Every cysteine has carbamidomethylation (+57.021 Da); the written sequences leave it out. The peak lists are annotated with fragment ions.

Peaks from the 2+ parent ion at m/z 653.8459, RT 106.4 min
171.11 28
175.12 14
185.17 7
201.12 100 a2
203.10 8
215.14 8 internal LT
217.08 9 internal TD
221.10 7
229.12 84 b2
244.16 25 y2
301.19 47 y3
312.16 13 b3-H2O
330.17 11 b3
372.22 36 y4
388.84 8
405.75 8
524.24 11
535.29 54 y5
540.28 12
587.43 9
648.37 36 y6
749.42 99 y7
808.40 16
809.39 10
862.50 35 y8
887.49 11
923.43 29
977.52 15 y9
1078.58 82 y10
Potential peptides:
  VETDLTLYAGPK | secure, 99%
Modifications: none
Precursor error: -3.4 ppm
Share of listed intensity explained: 79%
Species: Pseudomonas aeruginosa
Residues whose order the peaks leave open: V1-E2, P11-K12

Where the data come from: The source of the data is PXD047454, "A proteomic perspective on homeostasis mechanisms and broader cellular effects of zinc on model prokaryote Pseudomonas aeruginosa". Species of origin: Pseudomonas aeruginosa PAO1. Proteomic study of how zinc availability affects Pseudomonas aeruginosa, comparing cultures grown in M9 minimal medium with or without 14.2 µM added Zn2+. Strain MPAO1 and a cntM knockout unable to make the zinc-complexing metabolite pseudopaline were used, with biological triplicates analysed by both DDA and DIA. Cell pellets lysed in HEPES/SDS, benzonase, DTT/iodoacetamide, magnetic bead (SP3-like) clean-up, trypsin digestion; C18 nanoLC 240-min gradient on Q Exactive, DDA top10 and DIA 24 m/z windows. Sample details: material: cells; medium: M9 minimal medium; time: 16 h (mid-log phase). The protease here was trypsin. The mass spectrometer used for acquisition was Q Exactive.